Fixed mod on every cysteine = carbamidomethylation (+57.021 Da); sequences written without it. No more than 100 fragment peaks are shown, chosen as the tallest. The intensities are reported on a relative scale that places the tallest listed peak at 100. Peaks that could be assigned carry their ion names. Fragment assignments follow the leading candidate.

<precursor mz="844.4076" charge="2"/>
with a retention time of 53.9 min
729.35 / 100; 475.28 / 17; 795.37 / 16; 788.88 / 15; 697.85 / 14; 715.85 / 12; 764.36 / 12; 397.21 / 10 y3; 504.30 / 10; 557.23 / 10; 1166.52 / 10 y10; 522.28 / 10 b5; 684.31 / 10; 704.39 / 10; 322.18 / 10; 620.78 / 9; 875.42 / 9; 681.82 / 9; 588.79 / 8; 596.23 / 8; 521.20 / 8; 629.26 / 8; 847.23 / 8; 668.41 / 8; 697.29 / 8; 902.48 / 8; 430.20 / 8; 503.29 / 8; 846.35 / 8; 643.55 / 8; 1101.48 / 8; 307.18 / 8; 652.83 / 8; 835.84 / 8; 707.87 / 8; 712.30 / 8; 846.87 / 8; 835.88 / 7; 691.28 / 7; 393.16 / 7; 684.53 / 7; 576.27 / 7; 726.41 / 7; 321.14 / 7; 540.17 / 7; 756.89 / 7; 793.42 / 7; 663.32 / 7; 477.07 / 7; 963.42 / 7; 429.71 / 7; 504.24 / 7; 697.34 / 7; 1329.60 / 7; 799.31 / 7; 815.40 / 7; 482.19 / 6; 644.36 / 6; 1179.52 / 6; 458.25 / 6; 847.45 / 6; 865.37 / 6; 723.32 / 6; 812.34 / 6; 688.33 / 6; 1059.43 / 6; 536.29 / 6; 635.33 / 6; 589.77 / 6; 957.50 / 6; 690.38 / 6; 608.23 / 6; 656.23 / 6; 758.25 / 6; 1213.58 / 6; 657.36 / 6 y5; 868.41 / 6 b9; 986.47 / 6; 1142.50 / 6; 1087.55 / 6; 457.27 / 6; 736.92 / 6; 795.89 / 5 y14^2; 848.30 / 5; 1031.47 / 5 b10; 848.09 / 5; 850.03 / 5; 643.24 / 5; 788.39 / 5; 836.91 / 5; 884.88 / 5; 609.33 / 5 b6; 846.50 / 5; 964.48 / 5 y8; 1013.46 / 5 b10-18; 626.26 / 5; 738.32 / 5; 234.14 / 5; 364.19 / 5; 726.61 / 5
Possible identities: {"PPVLDSDGSYFLYSK": "likely, 70%"}
Observed mass: 1686.801 Da

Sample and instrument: Experimental condition: organism: Macaca fascicularis; material: sperm. Digestion: trypsin. Note that the instrument was timsTOF Pro.